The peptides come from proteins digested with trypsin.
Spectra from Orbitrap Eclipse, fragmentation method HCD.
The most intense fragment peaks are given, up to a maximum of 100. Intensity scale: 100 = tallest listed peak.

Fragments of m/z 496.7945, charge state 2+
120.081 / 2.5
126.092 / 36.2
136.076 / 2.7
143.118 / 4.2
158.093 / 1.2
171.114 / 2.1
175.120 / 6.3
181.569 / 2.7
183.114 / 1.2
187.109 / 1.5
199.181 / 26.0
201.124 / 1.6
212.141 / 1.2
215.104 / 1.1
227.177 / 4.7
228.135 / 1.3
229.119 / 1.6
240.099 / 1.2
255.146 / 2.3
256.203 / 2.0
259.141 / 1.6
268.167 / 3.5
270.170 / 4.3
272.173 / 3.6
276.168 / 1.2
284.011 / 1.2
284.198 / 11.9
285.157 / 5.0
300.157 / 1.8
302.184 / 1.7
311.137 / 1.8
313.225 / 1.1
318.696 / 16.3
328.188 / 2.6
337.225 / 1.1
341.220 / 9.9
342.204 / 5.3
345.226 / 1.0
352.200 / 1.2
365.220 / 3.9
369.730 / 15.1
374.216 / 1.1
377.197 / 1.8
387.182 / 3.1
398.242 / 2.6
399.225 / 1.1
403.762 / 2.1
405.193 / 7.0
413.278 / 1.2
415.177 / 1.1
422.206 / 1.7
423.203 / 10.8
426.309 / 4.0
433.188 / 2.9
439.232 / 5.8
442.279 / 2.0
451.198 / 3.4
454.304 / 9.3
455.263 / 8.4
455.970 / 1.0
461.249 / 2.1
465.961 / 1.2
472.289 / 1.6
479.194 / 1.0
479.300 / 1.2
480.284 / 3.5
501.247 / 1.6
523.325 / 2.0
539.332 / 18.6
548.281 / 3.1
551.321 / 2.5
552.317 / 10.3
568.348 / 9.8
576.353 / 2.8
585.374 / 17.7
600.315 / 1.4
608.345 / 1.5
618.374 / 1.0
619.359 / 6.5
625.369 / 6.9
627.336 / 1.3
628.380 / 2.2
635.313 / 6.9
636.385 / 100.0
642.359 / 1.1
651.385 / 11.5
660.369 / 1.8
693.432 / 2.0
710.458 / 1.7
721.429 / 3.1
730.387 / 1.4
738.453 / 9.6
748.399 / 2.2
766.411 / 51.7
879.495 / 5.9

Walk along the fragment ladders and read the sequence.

The precursor ion (m/z 496.7945, charge 2+) has a neutral mass of 991.574 Da.

From the C-terminus, the y series, with water plus one proton (19.018) as its origin:
y1 175.120: +156.102 = R
y2 276.168: +101.048 = T
y3 439.232: +163.064 = Y
y4 552.317: +113.085 = L/I
y5 651.385: +99.068 = V
y6 766.411: +115.026 = D
y7 879.495: +113.084 = L/I
From the final y ion to the whole peptide (MH+): 113.09 = L/I

b ions read from the N-terminal end; the starting point is a proton (1.007):
b2 227.177: +226.170 = possibly L/I + L/I
b3 342.204: +115.027 = D

Spectrum assigned to LIDVLYTR (calc. 991.570 Da). Caveat: nothing in these steps tells L from I.

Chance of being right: 99%
Fragment annotation: 136.076 is Y immonium | 158.093 is y1-NH3 | 175.120 is y1 | 199.181 is a2 | 227.177 is b2 | 259.141 is y2-NH3 | 276.168 is y2 | 328.188 is int IDV | 342.204 is b3 | 422.206 is y3-NH3 | 439.232 is y3 | 552.317 is y4 | 651.385 is y5 | 748.399 is y6-H2O | 766.411 is y6 | 879.495 is y7